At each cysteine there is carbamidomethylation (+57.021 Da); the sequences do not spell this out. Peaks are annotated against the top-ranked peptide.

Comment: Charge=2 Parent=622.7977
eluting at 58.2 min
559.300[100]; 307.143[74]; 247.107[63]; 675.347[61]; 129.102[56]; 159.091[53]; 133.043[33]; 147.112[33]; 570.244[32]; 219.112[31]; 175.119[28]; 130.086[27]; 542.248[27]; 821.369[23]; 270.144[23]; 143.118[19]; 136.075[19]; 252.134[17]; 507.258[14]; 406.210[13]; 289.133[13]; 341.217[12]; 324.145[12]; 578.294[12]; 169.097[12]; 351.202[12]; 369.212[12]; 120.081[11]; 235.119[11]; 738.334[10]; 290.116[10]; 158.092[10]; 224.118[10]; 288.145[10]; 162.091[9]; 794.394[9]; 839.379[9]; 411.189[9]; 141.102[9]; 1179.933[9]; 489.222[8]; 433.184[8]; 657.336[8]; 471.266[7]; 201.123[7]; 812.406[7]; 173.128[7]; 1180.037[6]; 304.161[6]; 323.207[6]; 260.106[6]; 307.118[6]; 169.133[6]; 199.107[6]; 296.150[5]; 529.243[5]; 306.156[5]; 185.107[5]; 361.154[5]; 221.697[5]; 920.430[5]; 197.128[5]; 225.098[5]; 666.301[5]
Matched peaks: {"147.112": "y1 +K", "307.143": "y2 +C", "406.210": "y3 +V", "507.258": "y4 +T", "578.294": "y5 +A", "675.347": "y6 +P", "812.406": "y7 +H", "247.107": "b2 +(+26)-YG", "433.184": "b3 +W", "570.244": "b4 +H", "738.334": "b6 +PA", "839.379": "b7 +T", "129.102": "y1-H2O", "130.086": "y1-NH3", "289.133": "y2-H2O", "290.116": "y2-NH3", "657.336": "y6-H2O", "794.394": "y7-H2O", "821.369": "b7-H2O", "411.189": "b7-H2O 2+", "920.430": "b8-H2O", "162.091": "a1", "219.112": "a2", "542.248": "a4", "141.102": "int PA-CO", "169.097": "int PA", "173.128": "int TV-CO", "201.123": "int TV", "235.119": "int HP", "252.134": "int PAT-H2O", "260.106": "int VC", "270.144": "int PAT", "296.150": "int WH-CO", "306.156": "int HPA", "324.145": "int WH", "361.154": "int TVC", "369.212": "int PATV", "529.243": "int PATVC", "133.043": "imm C(cam)", "136.075": "imm Y", "159.091": "imm W"}
Likeliest peptide: (+26)-YGWHPATVCK
Confidence in the match: 90%
Monoisotopic mass: 1243.5808 Da; Mass error: +0.0 ppm; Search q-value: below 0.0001; Order taken from the database: Y1-G2

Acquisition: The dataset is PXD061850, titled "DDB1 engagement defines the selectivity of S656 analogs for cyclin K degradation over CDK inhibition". Taxonomy: Homo sapiens. Experimental condition: strain: OCI-AML5; material: cells. Enzyme used for proteolysis: trypsin. MS/MS on Q Exactive HF, fragmentation by HCD.